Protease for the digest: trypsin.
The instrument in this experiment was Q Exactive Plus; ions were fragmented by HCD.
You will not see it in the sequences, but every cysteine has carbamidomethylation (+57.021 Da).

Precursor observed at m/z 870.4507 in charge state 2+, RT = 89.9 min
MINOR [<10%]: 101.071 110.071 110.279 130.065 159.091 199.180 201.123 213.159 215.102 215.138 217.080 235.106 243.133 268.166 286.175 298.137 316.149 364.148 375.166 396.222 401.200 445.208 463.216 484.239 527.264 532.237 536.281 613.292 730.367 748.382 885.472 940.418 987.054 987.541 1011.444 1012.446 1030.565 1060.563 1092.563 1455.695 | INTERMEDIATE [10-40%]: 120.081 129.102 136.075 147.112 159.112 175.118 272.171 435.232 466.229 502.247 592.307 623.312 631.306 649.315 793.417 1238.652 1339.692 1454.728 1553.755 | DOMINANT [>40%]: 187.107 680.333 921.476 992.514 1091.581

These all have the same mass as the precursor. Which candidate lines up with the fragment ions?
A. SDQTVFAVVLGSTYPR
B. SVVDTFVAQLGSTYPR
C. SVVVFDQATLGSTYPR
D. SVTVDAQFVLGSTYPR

SVVDTFVAQLGSTYPR, listed as B. In terms of matched b and y ions, the counts are 8 for A, 20 for B, 11 for C and 11 for D.

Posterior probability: 99%
Assignments: y1 (175.118), y2 (272.171), y3 (435.232), y4 (536.281), y5 (623.312), y6 (680.333), y7 (793.417), y8 (921.476), y9 (992.514), y10 (1091.581), y11 (1238.652), y12 (1339.692), y13 (1454.728), b2 (187.107), b3 (286.175), b4 (401.200), b5 (502.247), b6 (649.315), b7 (748.382), b10 (1060.563), b3-H2O (268.166), b5-H2O (484.239), b6-H2O (631.306), b7-H2O (730.367), a2 (159.112), internal-VD (215.102), internal-DT (217.080), internal-VDT-H2O (298.137), internal-VDT (316.149), internal-DTF (364.148), internal-VDTF (463.216), imm Q (101.071), imm F (120.081), imm Y (136.075)